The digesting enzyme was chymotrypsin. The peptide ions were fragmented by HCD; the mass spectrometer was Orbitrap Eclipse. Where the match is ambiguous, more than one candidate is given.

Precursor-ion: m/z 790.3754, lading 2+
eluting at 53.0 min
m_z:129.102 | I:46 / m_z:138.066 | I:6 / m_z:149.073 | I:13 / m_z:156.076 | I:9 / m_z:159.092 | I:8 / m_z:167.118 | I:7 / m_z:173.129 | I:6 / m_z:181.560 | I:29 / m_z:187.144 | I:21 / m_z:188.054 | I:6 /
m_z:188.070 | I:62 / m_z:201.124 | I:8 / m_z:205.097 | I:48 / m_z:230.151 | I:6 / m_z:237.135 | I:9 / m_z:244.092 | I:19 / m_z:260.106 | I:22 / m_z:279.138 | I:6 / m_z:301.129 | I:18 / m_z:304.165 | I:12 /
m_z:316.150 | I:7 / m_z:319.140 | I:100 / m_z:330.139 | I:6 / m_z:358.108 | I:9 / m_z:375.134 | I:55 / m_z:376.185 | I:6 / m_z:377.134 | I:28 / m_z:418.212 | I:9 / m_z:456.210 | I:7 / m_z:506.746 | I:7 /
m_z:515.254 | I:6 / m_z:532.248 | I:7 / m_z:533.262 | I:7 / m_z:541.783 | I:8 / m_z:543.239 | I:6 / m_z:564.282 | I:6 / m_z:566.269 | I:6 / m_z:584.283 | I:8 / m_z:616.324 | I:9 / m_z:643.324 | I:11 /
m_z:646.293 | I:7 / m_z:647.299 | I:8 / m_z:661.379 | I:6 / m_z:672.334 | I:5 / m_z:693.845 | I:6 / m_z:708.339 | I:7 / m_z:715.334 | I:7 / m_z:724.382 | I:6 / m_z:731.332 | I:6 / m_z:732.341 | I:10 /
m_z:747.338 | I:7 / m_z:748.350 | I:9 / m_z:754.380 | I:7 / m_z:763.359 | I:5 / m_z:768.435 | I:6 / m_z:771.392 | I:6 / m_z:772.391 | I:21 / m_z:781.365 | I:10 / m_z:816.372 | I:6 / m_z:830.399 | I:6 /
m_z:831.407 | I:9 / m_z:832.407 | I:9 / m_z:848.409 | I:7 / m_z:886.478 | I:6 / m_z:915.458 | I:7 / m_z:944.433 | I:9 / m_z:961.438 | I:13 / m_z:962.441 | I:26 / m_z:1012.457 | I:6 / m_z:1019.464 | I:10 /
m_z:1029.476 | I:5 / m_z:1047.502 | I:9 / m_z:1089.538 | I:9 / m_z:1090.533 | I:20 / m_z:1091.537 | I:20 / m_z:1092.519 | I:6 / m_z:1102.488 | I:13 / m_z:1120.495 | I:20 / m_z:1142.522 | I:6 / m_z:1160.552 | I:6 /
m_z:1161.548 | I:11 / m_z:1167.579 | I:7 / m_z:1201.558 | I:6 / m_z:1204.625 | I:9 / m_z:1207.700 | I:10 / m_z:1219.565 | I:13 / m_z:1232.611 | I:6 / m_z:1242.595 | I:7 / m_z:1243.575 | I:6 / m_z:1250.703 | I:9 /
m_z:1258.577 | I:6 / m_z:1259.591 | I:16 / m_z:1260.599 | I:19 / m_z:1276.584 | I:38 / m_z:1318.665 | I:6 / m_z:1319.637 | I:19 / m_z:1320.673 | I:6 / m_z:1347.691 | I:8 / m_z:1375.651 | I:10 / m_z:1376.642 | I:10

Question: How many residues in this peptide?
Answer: It contains 14 residues.

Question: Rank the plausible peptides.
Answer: KTSPTQESC(cam)TVGVW (99%)

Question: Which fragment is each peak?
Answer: 205.097 y1+, 304.165 y2+, 230.151 b2+, 772.391 b7+, 1120.495 b10+, 1219.565 b11+, 1276.584 b12+, 1375.651 b13+, 754.380 b7-H2O+, 1102.488 b10-H2O+, 1201.558 b11-H2O+, 1258.577 b12-H2O+, 781.365 p-H2O++, 159.092 imm. W

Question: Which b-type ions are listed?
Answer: b2, b7, b10, b11, b12 and b13.

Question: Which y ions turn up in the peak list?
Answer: y1 and y2.

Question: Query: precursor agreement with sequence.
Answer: Error +0.9 ppm vs. calculated m/z 790.3747.